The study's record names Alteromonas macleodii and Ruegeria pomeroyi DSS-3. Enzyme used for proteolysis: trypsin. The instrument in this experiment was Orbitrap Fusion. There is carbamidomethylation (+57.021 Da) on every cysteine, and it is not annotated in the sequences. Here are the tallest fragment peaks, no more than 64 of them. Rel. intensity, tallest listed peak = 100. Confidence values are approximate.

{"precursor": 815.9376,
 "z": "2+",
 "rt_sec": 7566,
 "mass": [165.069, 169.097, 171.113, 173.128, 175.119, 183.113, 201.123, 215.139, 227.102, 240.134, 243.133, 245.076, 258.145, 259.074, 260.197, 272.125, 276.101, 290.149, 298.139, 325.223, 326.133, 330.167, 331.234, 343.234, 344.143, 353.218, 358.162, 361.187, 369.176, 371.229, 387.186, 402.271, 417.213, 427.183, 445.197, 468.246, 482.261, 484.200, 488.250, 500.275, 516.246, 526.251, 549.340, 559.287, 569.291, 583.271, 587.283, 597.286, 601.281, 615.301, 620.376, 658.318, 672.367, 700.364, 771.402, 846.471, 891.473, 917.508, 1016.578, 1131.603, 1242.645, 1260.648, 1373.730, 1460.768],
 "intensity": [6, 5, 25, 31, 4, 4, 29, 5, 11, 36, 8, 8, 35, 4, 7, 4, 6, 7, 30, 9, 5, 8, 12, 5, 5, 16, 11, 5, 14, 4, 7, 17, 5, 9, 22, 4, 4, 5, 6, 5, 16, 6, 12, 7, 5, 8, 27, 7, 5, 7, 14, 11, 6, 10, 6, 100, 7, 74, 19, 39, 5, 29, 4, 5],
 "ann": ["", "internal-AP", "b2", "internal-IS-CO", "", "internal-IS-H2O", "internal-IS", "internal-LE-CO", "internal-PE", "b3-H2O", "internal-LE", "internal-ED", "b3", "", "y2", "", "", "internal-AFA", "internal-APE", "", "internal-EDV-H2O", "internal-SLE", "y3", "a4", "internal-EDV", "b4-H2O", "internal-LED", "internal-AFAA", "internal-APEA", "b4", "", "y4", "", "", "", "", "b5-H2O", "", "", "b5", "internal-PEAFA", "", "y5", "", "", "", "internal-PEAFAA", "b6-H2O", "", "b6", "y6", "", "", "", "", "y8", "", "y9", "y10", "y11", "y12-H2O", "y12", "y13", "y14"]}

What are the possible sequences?
GISLEDVAPEAFAALK
Match confidence: near certain
Alternatives: nothing close

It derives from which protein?
Pyruvate, phosphate dikinase (ppdK, Q5LTQ4, Ruegeria pomeroyi), residues 262 to 277.

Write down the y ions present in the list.
y2, y3, y4, y5, y6, y8, y9, y10, y11, y12, y13 and y14.

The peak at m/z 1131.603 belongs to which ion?
m/z 1131.603 is identified as y11, representing the last 11 residues (DVAPEAFAALK), charge 1+.